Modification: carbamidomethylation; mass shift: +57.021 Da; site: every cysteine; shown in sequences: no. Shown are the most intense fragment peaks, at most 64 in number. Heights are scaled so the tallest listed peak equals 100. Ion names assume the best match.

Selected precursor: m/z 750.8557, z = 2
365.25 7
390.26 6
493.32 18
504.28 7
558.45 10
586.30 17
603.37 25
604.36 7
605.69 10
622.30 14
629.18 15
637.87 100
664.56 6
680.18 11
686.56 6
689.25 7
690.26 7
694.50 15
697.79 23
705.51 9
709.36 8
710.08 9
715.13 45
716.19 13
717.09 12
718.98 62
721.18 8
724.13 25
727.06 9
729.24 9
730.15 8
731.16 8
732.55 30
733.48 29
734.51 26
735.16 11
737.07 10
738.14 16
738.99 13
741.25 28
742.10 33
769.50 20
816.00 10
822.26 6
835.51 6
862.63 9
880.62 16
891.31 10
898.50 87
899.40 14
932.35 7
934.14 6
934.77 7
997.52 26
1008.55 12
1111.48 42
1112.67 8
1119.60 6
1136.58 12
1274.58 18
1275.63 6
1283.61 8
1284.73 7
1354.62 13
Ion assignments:
  365.25 y3 +M(ox)AK
  493.32 y4 +Q
  622.30 y5 +E
  769.50 y6 +M(ox)
  898.50 y7 +E
  997.52 y8 +V
  1111.48 y9 +N
  1274.58 y10 +Y
  637.87 y10 2+
  694.50 y11 2+ +L
  390.26 b3 +LLY
  504.28 b4 +N
  603.37 b5 +V
  732.55 b6 +E
  1008.55 b8 +M(ox)E
  1136.58 b9 +Q
  1283.61 b10 +M(ox)
  1354.62 b11 +A
  586.30 b5-NH3
  1119.60 b9-NH3
  742.10 precursor-H2O 2+
  899.40 y7 isotope
  1112.67 y9 isotope
  1275.63 y10 isotope
  1284.73 b10 isotope
Suggested sequence: LLYNVEM(ox)EQM(ox)AK
Probability: 99%
Mass error: -2.1 ppm; Explained intensity: 51%; Protein's organism: Mus musculus; Residues whose order the peaks leave open: none

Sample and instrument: Source species: Mus musculus. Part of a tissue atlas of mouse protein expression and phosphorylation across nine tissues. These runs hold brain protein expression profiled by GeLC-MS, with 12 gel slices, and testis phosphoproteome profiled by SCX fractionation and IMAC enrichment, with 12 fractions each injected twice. Experimental condition: run type: fraction series; material: brain; extract: whole proteome, in-gel tryptic digest; fraction: 3. The proteins underwent trypsin digestion. Data were collected with CID fragmentation on LTQ Orbitrap. The fragment scans are low resolution (about ±0.5 m/z).